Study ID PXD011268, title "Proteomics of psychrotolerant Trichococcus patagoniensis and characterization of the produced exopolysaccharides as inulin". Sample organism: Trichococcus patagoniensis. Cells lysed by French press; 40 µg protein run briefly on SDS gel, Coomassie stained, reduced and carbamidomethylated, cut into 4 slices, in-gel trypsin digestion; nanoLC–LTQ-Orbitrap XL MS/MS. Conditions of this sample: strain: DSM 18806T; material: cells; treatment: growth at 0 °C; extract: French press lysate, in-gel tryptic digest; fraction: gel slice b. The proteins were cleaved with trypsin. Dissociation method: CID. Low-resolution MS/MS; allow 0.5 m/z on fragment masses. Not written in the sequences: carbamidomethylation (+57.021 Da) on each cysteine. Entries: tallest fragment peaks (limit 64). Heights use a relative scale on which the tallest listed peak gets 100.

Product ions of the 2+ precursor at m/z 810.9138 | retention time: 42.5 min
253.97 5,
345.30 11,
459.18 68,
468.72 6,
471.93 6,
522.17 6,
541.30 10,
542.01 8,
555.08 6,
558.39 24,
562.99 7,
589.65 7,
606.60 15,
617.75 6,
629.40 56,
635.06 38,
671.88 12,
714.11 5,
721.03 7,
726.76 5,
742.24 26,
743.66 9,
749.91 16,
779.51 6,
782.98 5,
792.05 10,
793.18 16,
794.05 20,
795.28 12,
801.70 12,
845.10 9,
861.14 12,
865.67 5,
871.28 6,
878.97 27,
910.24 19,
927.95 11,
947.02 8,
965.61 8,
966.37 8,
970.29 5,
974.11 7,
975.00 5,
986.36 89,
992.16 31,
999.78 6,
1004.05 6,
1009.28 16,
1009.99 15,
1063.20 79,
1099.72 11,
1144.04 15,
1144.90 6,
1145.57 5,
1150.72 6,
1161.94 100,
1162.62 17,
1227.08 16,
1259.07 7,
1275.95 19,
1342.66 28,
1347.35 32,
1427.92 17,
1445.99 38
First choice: MFDQIDELAVNAVR, probability 99%
PTMs: none
Monoisotopic mass: 1619.7977 Da
Precursor mass error: +9.4 ppm
Share of listed intensity explained: 52%
Backbone bonds with an ion: 10 of 13
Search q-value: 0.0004
From protein: Transketolase (C8U37_12017, A0A2T5ID67)
Species: Trichococcus patagoniensis
Order taken from the database: M1-F2, D3-Q4, V13-R14
Fragment assignments: 345.30 (y3), 459.18 (y4), 522.17 (b4), 541.30 (y10-H2O 2+ or y5-NH3), 558.39 (y5), 629.40 (y6), 635.06 (b5), 671.88 (y12 2+), 742.24 (y7), 749.91 (b6), 801.70 (prec-H2O 2+), 861.14 (b7-H2O), 871.28 (y8), 878.97 (b7), 974.11 (b8-H2O), 986.36 (y9), 992.16 (b8), 1063.20 (b9), 1342.66 (y12), 1347.35 (b12)